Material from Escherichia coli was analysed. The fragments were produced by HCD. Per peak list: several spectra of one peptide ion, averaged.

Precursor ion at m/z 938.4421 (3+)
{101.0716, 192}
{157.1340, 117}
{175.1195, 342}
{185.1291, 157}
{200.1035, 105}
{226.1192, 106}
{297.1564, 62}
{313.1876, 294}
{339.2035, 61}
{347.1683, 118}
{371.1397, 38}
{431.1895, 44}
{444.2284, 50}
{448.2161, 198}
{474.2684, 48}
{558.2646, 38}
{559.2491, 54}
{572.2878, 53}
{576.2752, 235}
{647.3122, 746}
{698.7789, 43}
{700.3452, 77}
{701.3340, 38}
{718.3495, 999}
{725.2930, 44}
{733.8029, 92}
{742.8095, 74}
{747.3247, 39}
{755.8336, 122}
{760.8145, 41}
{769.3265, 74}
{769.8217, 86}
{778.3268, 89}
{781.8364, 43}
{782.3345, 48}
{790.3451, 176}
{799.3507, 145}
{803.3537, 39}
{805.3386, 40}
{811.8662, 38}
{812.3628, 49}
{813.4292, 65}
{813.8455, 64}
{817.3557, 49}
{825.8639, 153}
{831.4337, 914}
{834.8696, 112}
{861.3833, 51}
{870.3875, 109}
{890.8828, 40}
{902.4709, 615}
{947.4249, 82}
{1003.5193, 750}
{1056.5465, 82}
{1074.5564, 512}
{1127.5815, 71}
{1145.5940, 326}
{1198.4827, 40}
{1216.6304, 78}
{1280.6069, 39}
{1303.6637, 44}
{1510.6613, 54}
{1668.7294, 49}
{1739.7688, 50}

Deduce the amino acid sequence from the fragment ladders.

Converting the precursor at m/z 938.4421 (3+) to neutral mass gives 2812.304 Da.

We read the y series from the C-terminus, starting from water plus a proton (19.018):
y1 175.1195: +156.1017 = R
y3 347.1683: +172.0488 = perhaps D + G (order unknown)
y4 448.2161: +101.0478 = T
y5 576.2752: +128.0591 = Q
y6 647.3122: +71.0370 = A
y7 718.3495: +71.0373 = A
y8 831.4337: +113.0842 = L/I
y9 902.4709: +71.0372 = A
y10 1003.5193: +101.0484 = T
y11 1074.5564: +71.0371 = A
y12 1145.5940: +71.0376 = A
y13 1216.6304: +71.0364 = A
y14 1303.6637: +87.0333 = S
End of the y ladder to MH+: 1509.65 = an unread stretch

b ions: N-terminus first, starting mass one proton (1.007):
b2 185.1291: +184.1218 = perhaps A + L/I (order unknown)
b3 313.1876: +128.0585 = Q
b4 444.2284: +131.0408 = M
b5 572.2878: +128.0594 = Q
b6 700.3452: +128.0574 = Q
b7 813.4292: +113.0840 = L/I
b ion 1280.6069: +467.1777 = an unread stretch
b ion 1510.6613: +230.0544 = tentatively D + D
b ion 1668.7294: +158.0681 = perhaps A + S, or G + T (order unknown)
b ion 1739.7688: +71.0394 = A

Sequence with mass gaps: (184.1218 Da)QMQQL(467.1777 Da)(230.0544 Da)SAAATALAAQT(172.0488 Da)R. L stands for leucine or isoleucine, which have the same mass.

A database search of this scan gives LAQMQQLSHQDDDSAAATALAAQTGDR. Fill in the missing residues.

LA accounts for the 184.1218 gap (calc. 184.121).
SHQD accounts for the 467.1777 gap (calc. 467.176).
DD accounts for the 230.0544 gap (calc. 230.054).
GD accounts for the 172.0488 gap (calc. 172.048).
Total: 2812.305 Da calculated, 2812.304 Da from the precursor.

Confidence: very strong, 99%
Matched peaks: 175.1195: y1 +R, 347.1683: y3 +GD, 448.2161: y4 +T, 576.2752: y5 +Q, 647.3122: y6 +A, 718.3495: y7 +A, 831.4337: y8 +L, 902.4709: y9 +A, 1003.5193: y10 +T, 1074.5564: y11 +A, 1145.5940: y12 +A, 1216.6304: y13 +A, 1303.6637: y14 +S, 185.1291: b2 +LA, 313.1876: b3 +Q, 444.2284: b4 +M, 572.2878: b5 +Q, 700.3452: b6 +Q, 813.4292: b7 +L, 1280.6069: b11, 1510.6613: b13 +DD, 755.8336: b13++, 799.3507: b14++ +S, 1668.7294: b15 +A, 834.8696: b15++, 1739.7688: b16 +A, 870.3875: b16++, 431.1895: y4-NH3, 558.2646: y5-H2O, 559.2491: y5-NH3, 1056.5465: y11-H2O, 1127.5815: y12-H2O, 747.3247: b13-NH3++, 790.3451: b14-H2O++, 825.8639: b15-H2O++, 861.3833: b16-H2O++, 947.4249: b18-H2O++, 157.1340: a2, 200.1035: internal-AQ, 101.0716: Q immonium